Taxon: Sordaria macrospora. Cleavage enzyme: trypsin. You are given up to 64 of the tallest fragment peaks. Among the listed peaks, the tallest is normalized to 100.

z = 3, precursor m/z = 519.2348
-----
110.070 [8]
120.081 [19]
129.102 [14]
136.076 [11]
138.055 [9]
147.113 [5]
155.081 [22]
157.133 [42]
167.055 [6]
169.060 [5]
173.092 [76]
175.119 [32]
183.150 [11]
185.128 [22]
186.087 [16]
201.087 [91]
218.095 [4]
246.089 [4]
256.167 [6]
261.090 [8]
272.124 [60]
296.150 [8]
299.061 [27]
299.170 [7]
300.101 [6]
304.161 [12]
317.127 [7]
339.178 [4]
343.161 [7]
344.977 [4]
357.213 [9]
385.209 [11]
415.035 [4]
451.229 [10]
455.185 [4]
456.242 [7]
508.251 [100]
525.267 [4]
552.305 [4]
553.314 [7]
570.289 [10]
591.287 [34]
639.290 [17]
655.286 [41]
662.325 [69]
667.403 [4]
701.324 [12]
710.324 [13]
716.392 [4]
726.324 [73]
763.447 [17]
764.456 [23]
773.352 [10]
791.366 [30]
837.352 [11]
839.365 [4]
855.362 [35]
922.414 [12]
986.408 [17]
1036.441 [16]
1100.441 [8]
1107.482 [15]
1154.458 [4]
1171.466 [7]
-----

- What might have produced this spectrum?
  - AEAIANMEAM[+15.9949]GFER | 99%

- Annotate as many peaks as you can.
  120.08 imm. F | 157.13 internal AI-CO | 173.09 a2 | 175.12 y1 | 185.13 internal AI | 186.09 internal AN | 201.09 b2 | 218.10 internal NM-CO | 246.09 internal NM | 256.17 internal AIA | 261.09 internal ME | 272.12 b3 | 299.17 internal IAN | 304.16 y2 | 317.13 internal ANM | 357.21 a4 | 385.21 b4 | 451.23 y3 | 456.24 b5 | 508.25 y4 | 570.29 b6 | 591.29 y5-CH4SO | 655.29 y5 | 662.33 y6-CH4SO | 701.32 b7 | 726.32 y6 | 791.37 y7-CH4SO | 837.35 y7-H2O | 855.36 y7 | 922.41 y8-CH4SO | 986.41 y8 | 1100.44 y9 | 1107.48 y10-CH4SO | 1154.46 y10-NH3

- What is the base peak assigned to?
  m/z 508.251 is identified as y4, representing the last 4 residues (GFER), charge 1+.

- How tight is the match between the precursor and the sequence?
  Expected m/z 519.2342; deviation +1.2 ppm.